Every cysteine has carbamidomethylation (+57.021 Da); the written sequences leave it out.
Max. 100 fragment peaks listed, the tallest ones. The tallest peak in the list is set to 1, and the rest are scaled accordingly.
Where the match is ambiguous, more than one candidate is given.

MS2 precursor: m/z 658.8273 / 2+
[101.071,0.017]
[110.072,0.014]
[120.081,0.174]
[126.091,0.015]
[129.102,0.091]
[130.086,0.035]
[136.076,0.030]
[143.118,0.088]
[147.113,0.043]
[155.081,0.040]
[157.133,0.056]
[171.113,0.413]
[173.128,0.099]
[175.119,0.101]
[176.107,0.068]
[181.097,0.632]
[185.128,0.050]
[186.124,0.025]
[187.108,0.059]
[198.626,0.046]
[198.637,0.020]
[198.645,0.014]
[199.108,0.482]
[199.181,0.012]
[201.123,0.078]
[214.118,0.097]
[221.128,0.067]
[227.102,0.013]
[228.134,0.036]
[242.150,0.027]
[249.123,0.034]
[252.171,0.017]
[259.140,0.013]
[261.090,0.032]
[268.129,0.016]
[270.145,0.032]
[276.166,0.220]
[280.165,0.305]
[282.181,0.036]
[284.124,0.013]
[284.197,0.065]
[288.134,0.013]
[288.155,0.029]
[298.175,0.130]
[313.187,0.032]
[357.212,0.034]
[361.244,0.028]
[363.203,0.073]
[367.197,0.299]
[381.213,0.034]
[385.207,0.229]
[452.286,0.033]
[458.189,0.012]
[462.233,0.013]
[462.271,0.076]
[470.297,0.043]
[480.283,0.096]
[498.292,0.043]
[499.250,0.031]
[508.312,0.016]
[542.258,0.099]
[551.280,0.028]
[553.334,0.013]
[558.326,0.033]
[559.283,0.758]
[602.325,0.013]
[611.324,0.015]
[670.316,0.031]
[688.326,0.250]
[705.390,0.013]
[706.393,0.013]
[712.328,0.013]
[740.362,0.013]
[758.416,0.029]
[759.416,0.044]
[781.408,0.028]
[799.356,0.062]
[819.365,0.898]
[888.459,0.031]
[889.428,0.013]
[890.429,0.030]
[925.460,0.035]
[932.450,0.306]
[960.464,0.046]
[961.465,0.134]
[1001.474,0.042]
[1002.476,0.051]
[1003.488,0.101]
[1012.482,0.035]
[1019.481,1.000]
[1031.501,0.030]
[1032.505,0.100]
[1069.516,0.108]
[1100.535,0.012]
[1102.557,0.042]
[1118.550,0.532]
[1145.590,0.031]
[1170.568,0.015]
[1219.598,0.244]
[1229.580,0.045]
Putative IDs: {"PTVSIMEPGETR": "99%"}
Formula: C55H93N15O20S; Precursor error: -3.2 ppm; Protein match: Tripartite motif-containing protein 29 (TRIM29, Q14134); Position in protein: 138-149; Taxon: Homo sapiens; Measured neutral mass: 1315.640 Da; Order not fixed by the main ion series: G9-E10
Matched peaks:
155.081 → int(PG)
171.113 → a2
173.128 → int(TV-CO)
175.119 → y1
181.097 → b2-H2O
187.108 → int(VS)
199.108 → b2
201.123 → int(TV)
227.102 → int(EP)
259.140 → y2-NH3
261.090 → int(ME)
270.145 → int(TVS-H2O)
276.166 → y2
280.165 → b3-H2O
284.124 → int(EPG)
288.155 → int(TVS)
298.175 → b3
357.212 → a4
367.197 → b4-H2O
385.207 → b4
462.233 → y4
470.297 → a5
480.283 → b5-H2O
498.292 → b5
542.258 → y5-NH3
559.283 → y5
611.324 → b6-H2O
670.316 → y6-H2O
688.326 → y6
740.362 → b7-H2O
819.365 → y7
932.450 → y8
1001.474 → y9-H2O
1002.476 → y9-H2O isotope
1019.481 → y9
1100.535 → y10-H2O
1118.550 → y10
1219.598 → y11

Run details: This sample is of Homo sapiens origin. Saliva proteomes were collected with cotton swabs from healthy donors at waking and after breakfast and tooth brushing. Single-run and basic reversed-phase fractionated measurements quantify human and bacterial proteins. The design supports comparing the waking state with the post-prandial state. Conditions of this sample: material: saliva; clinical group: healthy; fraction: 6. The sample was digested using trypsin. Method used for fragmentation: HCD.